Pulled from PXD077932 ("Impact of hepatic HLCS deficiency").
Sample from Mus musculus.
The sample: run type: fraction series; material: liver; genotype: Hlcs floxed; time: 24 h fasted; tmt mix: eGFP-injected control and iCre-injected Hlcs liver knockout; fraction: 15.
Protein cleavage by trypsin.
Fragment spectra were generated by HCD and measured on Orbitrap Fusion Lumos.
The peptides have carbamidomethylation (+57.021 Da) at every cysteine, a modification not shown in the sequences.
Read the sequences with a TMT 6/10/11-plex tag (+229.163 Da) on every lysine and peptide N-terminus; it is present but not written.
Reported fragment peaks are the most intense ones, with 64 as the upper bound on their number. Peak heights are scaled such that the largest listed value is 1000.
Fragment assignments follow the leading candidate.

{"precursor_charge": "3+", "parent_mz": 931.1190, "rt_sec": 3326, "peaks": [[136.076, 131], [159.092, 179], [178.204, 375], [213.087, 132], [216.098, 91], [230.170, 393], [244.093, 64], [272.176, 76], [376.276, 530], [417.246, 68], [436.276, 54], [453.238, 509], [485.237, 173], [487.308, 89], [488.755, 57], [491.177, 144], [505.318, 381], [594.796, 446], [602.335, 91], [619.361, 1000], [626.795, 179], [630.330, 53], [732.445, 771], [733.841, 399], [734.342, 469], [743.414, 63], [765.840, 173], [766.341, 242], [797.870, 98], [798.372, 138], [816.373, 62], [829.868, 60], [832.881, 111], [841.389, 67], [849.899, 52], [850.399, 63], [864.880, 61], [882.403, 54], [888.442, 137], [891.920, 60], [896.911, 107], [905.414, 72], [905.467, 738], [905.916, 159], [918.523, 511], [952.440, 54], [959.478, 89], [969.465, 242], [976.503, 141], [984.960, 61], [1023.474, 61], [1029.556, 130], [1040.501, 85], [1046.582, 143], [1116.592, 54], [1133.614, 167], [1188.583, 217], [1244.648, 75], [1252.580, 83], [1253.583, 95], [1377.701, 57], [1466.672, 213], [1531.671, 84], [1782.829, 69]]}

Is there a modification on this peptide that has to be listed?
Yes. Present: oxidation on M4.

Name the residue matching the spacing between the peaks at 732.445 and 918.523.
gap=186.078; residue=tryptophan (W); residue mass=186.079

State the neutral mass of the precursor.
2790.335 Da. Working: subtract the proton mass 1.00728 from the m/z, then multiply by 3.

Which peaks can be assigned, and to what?
y1 = 376.276, y2 = 505.318, y3 = 619.361, y4 = 732.445, y5 = 918.523, y6 = 1046.582, y7 = 1133.614, b6 = 969.465, b6(2+) = 485.237, b7 = 1040.501, b9 = 1252.580, b9(2+) = 626.795, b11(2+) = 765.840, b12(2+) = 829.868, y2-18 = 487.308, y3-17 = 602.335, y6-17 = 1029.556, y7-17 = 1116.592, y8-17 = 1244.648, b6-64 = 905.467, b6-17 = 952.440, b7-64 = 976.503, b7-17 = 1023.474, b9-64 = 1188.583, b11-64 = 1466.672, internal-PD = 213.087, internal-QS = 216.098, internal-DQ = 244.093, internal-PDYD = 491.177, Y immonium = 136.076, W immonium = 159.092, whole tag = 230.170, b11(2+) isotope = 766.341, b9 isotope = 1253.583

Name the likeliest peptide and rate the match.
RYTM(ox)GDAPDYDQSQWLNEK
Confidence in the match: 0.99
Other candidates: nothing close